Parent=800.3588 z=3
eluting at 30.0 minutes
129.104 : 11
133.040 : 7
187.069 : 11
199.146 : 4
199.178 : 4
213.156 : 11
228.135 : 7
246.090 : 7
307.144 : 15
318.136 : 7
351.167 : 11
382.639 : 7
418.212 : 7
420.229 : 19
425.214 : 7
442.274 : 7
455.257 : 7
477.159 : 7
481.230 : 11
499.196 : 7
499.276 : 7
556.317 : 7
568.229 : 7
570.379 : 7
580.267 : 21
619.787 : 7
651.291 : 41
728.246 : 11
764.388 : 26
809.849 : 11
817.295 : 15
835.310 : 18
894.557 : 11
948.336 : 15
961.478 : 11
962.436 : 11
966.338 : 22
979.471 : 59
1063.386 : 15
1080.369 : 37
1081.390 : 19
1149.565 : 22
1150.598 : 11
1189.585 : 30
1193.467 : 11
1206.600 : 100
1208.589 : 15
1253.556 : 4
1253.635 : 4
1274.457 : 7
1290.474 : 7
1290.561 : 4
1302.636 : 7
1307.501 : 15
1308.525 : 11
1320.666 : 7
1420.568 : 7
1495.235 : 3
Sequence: EGIC(+57.02)GSC(+57.02)AMNIGGINTLAC(+57.02)LC(+57.02)K
Confidence: 99%
Modified residues: carbamidomethylation on C4, carbamidomethylation on C7, carbamidomethylation on C19 and carbamidomethylation on C21
Matched intensity: 67%
Cleavages seen: 13 of 21
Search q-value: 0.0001
Neutral mass: 2398.055 Da
Marked peaks: 187.069 -> b2, 228.135 -> int(NI), 246.090 -> int(MN), 307.144 -> y2, 420.229 -> y3, 477.159 -> int(C(+57.02)AMN), 481.230 -> y8-H2O++, 499.196 -> b5-H2O, 580.267 -> y4, 651.291 -> y5, 764.388 -> y6, 817.295 -> b8-H2O, 835.310 -> b8, 948.336 -> b9-H2O, 961.478 -> y8-H2O, 962.436 -> y8-NH3, 966.338 -> b9, 979.471 -> y8, 1080.369 -> b10, 1149.565 -> y10, 1189.585 -> y11-NH3, 1193.467 -> b11, 1206.600 -> y11, 1290.474 -> b13-NH3, 1302.636 -> y12-NH3, 1307.501 -> b13

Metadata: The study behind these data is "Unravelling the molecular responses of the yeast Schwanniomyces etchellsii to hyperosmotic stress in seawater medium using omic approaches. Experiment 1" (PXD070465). Experimental condition: organism: Schwanniomyces etchellsii; strain: CECT 11406; material: yeast cells. Digestion was done with trypsin. Instrument of acquisition: TripleTOF 6600+.